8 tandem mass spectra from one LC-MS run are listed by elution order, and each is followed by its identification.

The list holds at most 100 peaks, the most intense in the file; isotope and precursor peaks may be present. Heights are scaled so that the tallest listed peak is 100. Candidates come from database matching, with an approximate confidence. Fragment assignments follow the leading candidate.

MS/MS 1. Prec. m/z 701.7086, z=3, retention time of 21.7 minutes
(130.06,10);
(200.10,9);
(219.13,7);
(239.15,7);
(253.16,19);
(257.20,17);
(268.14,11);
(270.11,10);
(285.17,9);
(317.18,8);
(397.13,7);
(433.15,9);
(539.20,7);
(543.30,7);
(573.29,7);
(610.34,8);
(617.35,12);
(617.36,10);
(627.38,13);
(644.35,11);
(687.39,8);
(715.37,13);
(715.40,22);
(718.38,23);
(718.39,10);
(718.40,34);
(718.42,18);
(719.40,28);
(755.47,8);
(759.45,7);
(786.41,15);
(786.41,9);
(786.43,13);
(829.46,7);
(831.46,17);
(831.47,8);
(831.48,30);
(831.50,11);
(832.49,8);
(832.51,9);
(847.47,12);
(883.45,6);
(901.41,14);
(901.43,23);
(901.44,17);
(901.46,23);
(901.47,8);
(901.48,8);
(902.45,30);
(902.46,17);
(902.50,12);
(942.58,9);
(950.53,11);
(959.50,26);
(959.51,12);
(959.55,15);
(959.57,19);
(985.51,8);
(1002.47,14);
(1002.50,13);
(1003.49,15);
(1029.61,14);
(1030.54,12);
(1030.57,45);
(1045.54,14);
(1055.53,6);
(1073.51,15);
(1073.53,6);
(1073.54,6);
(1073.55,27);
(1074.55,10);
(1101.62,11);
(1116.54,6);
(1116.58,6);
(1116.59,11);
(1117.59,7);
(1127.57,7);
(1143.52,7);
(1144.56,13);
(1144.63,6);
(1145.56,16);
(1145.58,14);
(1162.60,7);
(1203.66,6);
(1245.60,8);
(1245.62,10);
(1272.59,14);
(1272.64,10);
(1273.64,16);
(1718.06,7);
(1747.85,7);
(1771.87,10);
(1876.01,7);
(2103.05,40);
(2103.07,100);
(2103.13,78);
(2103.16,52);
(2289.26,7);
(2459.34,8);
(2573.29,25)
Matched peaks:
- y4, 617.35
- y5 +T, 718.40
- y6 +I, 831.48
- y7 +Q, 959.55
- y8 +A, 1030.57
- y9 +A, 1101.62
- b4, 543.30
- b5 +T, 644.35
- b7 +AA, 786.43
- b8 +D, 901.44
- b9 +T, 1002.50
- b10 +A, 1073.54
- b11 +A, 1144.56
- b12 +Q, 1272.64
- b2-NH3, 253.16
- b8-H2O, 883.45
- b10-H2O, 1055.53
- a10, 1045.54
- a11, 1116.58
- y5 isotope, 719.40
- y6 isotope, 832.49
- a11 isotope, 1117.59
- b11 isotope, 1145.56
Best match: LRSWTAADTAAQITQRKW (99%)
Calculated mass: 2102.1021 Da | Error: +0.9 ppm | Source protein: HLA class I histocompatibility antigen, B alpha chain (HLA-B, P01889) | Organism: Homo sapiens

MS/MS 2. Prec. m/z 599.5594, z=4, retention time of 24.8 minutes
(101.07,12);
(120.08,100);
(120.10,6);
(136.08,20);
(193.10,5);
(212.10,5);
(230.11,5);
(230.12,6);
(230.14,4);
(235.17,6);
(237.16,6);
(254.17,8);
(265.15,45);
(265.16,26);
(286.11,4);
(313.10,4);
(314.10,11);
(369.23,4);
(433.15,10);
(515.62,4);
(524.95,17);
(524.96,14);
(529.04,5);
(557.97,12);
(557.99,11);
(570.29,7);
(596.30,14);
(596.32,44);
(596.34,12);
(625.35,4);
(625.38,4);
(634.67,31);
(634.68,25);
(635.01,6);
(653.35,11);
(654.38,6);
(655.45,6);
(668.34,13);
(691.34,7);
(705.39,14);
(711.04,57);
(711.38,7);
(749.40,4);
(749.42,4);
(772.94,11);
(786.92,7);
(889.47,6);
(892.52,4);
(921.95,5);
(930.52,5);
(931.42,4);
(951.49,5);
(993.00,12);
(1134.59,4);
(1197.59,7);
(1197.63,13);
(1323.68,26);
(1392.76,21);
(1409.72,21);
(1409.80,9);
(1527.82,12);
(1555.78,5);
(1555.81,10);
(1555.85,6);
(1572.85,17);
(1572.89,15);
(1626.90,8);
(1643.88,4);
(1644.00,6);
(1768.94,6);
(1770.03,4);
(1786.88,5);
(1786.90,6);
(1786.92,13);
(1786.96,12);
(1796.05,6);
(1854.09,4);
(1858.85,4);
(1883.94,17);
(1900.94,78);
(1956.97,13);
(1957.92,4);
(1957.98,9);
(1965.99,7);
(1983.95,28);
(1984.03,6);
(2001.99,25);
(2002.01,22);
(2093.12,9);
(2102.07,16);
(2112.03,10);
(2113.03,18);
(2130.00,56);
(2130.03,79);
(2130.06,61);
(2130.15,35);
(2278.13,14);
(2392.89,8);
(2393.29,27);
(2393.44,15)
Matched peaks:
- y2 +FV, 265.15
- b6, 653.35
- b13, 1409.80
- b13++, 705.39
- b14 +Y, 1572.85
- b14++, 786.92
- b14+++, 524.95
- b15+++ +V, 557.97
- b16 +D, 1786.92
- b16+++, 596.32
- b17++ +D, 951.49
- b17+++, 634.67
- b18+++ +T, 668.34
- b19+++ +Q, 711.04
- b20 +F, 2278.13
- b8-NH3, 889.47
- b13-NH3, 1392.76
- b14-NH3, 1555.81
- b16-H2O, 1768.94
- b17-H2O, 1883.94
- b18-H2O++, 993.00
- b19-H2O, 2113.03
- a6, 625.35
- Imm-F, 120.08
- Imm-Y, 136.08
Best match: RPGRGEPRFISVGYVDDTQFV (90%)
Calculated mass: 2394.2080 Da | Error: +0.2 ppm

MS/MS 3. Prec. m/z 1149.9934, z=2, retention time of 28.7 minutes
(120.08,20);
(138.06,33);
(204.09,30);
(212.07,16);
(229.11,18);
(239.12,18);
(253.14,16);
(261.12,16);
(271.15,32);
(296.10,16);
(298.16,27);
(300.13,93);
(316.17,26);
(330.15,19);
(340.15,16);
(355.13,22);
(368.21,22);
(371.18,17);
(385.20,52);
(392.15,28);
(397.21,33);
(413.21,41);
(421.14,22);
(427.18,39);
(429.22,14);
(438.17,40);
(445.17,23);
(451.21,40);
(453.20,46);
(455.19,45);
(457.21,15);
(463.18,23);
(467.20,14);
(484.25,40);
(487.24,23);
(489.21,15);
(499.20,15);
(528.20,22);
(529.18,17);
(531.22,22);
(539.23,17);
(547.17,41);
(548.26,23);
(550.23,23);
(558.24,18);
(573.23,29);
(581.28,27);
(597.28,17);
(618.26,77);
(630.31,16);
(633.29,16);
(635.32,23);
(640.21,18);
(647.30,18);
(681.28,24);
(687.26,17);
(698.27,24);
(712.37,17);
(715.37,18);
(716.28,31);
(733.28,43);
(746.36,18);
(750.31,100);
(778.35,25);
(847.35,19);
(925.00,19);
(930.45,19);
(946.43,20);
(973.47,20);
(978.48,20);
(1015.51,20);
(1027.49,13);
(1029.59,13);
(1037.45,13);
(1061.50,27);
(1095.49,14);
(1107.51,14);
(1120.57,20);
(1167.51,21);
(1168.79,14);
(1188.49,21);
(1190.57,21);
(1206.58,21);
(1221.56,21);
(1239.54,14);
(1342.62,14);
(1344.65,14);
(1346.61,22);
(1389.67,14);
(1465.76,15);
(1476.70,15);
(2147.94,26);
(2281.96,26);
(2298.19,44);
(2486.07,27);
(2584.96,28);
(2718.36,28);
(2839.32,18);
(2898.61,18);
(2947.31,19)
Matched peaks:
- y6, 750.31
- b2 +YP, 261.12
- b4 +SD, 463.18
- b6 +IA, 647.30
- b7 +V, 746.36
- b9 +EW, 1061.50
- y6-NH3, 733.28
- b4-H2O, 445.17
- b12-H2O, 1346.61
Best match: YPSDIAVEWESSGQPENNYN (90%)
Calculated mass: 2297.9713 Da | Error: +0.4 ppm | Source protein: Immunoglobulin heavy constant gamma 3 (IGHG3, P01860) | Organism: Homo sapiens

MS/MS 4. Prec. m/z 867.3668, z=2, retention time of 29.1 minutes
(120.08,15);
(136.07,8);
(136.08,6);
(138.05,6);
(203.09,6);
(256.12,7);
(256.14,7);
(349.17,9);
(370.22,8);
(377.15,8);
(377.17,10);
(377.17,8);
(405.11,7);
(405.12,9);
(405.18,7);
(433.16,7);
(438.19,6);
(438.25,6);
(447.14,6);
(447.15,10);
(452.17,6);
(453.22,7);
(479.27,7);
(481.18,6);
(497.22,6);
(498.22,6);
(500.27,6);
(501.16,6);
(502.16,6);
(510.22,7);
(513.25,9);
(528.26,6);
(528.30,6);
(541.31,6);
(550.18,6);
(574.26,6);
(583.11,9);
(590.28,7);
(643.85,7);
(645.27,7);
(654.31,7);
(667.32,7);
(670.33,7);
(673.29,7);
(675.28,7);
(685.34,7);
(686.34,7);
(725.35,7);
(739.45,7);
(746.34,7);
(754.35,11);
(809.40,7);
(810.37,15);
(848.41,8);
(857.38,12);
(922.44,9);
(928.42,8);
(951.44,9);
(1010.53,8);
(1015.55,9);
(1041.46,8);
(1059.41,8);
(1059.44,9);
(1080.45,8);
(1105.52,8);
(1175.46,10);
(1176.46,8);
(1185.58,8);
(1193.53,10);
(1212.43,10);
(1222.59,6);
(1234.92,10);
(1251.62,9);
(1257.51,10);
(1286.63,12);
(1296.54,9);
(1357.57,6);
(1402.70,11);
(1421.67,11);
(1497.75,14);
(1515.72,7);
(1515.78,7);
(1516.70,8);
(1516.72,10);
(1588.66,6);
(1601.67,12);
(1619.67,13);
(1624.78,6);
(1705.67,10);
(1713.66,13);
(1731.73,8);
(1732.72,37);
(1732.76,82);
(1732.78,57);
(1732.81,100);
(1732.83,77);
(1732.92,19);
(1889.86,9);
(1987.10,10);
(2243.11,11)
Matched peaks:
- y3 +KDD, 377.17
- y7, 857.38
- y8 +A, 928.42
- y9 +M, 1059.44
- b6, 675.28
- b12, 1357.57
- y9-H2O, 1041.46
- Imm-Y, 136.08
Best match: SDEELTMAMSYVKDD (90%)
Calculated mass: 1732.7172 Da | Error: +1.1 ppm | Source protein: Sequestosome-1 (SQSTM1, Q13501) | Organism: Homo sapiens

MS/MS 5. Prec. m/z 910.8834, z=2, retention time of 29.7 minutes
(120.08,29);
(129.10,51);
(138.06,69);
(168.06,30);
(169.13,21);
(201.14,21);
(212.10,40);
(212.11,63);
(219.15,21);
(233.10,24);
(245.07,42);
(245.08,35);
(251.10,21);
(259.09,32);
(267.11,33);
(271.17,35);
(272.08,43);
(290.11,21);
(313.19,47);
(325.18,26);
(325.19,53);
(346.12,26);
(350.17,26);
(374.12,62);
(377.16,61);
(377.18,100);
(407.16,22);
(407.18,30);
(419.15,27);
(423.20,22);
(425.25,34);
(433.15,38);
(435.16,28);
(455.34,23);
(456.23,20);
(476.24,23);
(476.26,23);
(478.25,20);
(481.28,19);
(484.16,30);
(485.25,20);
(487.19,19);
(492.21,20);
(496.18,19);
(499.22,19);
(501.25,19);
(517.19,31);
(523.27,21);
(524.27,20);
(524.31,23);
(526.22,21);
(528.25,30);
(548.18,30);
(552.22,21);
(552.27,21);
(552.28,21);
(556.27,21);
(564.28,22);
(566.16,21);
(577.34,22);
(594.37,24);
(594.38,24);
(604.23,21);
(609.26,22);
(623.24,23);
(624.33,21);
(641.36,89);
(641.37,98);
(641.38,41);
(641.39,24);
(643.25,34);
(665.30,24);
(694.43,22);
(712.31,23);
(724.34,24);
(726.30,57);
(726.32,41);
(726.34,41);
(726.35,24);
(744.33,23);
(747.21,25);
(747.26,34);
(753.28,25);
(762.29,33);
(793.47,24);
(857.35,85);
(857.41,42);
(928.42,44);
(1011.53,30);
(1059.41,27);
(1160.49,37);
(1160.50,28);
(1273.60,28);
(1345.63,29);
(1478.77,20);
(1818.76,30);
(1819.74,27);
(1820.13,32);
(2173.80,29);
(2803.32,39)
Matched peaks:
- y4, 476.24
- y6 +SY, 726.32
- y7 +M, 857.35
- y8 +A, 928.42
- y10 +TM, 1160.49
- y11 +L, 1273.60
- b4, 419.15
- b5 +E, 548.18
- b3-H2O, 272.08
- b6-H2O, 643.25
Best match: SSDEELTMAMSYVKDD (90%)
Calculated mass: 1819.7492 Da | Error: +1.7 ppm | Source protein: Sequestosome-1 (SQSTM1, Q13501) | Organism: Homo sapiens

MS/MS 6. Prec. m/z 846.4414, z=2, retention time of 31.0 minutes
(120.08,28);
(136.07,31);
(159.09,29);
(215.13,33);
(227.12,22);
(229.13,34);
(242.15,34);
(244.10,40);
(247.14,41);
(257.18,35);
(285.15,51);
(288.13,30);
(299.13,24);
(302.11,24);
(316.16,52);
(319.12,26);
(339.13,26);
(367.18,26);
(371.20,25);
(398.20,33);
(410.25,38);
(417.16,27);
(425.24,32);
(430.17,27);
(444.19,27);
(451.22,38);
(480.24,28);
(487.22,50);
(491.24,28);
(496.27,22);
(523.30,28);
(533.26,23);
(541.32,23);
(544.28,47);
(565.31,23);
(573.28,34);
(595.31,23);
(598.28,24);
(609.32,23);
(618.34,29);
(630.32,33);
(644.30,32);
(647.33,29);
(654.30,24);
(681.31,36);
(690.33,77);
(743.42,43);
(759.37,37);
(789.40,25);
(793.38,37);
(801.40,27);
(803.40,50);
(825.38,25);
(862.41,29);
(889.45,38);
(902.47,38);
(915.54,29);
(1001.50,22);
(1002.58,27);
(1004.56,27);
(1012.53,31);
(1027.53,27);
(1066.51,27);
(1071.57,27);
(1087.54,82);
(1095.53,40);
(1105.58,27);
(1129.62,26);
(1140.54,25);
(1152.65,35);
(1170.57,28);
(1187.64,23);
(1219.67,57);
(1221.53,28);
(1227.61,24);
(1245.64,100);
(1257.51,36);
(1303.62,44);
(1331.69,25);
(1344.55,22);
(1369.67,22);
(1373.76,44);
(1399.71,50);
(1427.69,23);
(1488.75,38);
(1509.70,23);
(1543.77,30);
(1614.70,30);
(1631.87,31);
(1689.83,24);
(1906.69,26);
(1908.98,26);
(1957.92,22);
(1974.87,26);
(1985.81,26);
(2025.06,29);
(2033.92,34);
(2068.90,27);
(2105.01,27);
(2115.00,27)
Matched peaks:
- y6, 690.33
- y7 +I, 803.40
- y8 +V, 902.47
- y10 +GQ, 1087.54
- y10++, 544.28
- y12 +GT, 1245.64
- b2 +VF, 247.14
- b10, 1002.58
- b13 +KGW, 1373.76
- y9-H2O, 1012.53
- y11-H2O, 1170.57
- y12-H2O, 1227.61
- b3-H2O, 316.16
- Imm-F, 120.08
- Imm-W, 159.09
Best match: VFSLGTGQVIKGWDQG (90%)
Calculated mass: 1690.8679 Da | Error: +0.2 ppm | Source protein: Peptidyl-prolyl cis-trans isomerase FKBP2 (FKBP2, P26885) | Organism: Homo sapiens

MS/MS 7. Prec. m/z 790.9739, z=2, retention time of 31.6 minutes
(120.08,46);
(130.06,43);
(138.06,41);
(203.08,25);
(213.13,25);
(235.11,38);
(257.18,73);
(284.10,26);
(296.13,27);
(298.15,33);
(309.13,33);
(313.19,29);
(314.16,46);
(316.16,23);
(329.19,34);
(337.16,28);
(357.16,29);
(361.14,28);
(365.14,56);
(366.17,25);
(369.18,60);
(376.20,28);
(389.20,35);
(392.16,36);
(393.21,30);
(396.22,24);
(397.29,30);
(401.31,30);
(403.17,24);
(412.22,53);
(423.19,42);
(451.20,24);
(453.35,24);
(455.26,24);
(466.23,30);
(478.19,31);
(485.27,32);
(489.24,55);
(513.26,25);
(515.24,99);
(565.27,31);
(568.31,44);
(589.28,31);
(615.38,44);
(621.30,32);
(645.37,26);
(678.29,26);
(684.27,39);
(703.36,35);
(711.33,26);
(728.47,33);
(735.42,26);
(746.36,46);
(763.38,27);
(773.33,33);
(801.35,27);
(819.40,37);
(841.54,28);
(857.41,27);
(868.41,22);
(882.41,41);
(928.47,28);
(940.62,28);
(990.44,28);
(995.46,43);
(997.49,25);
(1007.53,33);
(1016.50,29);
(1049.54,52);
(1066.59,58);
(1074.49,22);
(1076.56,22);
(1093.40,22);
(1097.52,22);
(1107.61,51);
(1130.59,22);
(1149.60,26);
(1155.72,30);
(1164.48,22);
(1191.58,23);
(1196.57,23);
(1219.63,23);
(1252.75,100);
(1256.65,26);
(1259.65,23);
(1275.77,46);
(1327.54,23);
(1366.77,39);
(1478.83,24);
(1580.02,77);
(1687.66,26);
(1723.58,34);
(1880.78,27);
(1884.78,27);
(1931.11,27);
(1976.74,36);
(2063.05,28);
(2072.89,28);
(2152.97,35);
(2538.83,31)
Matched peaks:
- y6, 615.38
- y7 +I, 728.47
- y8 +I, 841.54
- y9 +V, 940.62
- y11 +NT, 1155.72
- y12 +P, 1252.75
- b3 +LTN, 329.19
- y5-NH3, 485.27
Best match: LTNPNTVIILIGNKA (90%)
Calculated mass: 1579.9297 Da | Error: +2.2 ppm | Source protein: Ras-related protein Rab-14 (RAB14, P61106) | Organism: Homo sapiens

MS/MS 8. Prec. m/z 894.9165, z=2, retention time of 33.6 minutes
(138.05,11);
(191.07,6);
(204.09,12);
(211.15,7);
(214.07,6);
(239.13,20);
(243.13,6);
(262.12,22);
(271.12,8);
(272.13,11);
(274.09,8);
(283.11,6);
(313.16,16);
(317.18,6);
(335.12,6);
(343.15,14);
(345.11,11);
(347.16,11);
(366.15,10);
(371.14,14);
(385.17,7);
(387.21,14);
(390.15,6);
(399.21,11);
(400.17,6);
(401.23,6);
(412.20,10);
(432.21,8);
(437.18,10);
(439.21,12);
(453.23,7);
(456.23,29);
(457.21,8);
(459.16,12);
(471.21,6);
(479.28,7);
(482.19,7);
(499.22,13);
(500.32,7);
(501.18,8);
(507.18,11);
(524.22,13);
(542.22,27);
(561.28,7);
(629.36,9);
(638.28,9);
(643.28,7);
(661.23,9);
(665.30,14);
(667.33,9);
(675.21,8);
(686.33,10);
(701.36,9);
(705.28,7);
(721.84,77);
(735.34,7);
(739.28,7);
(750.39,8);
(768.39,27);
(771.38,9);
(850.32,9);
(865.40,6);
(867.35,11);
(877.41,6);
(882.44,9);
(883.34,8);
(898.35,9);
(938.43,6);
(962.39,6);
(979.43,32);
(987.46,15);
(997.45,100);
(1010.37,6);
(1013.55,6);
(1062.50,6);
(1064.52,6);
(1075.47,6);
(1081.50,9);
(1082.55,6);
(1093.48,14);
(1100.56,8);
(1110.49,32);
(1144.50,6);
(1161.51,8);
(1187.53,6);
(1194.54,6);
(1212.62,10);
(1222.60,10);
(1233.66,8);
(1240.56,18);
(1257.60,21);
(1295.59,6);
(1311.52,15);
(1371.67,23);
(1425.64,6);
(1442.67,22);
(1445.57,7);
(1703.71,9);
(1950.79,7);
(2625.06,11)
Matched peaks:
- y2 +DG, 191.07
- y4 +VG, 347.16
- b2 +IP, 211.15
- b4 +MN, 456.23
- b6 +PN, 667.33
- b7 +T, 768.39
- b8 +N, 882.44
- b9 +D, 997.45
- b11 +LF, 1257.60
- b12 +N, 1371.67
- b13 +A, 1442.67
- b4-NH3, 439.21
- b8-NH3, 865.40
- b9-H2O, 979.43
- b10-NH3, 1093.48
- b11-NH3, 1240.56
- b13-NH3, 1425.64
- int. PMN, 343.15
Best match: IPMNPNTNDLFNAVGDG (90%)
Calculated mass: 1787.8148 Da | Error: +2.0 ppm | Source protein: Plastin-2 (LCP1, P13796) | Organism: Homo sapiens

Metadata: The sample is from Homo sapiens. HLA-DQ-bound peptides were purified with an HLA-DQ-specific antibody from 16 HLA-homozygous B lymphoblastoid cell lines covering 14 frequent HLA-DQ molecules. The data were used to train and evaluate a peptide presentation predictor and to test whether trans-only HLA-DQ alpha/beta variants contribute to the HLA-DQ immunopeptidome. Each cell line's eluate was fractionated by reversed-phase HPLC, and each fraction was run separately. No protease was added before measurement. MS/MS acquired on TripleTOF 5600.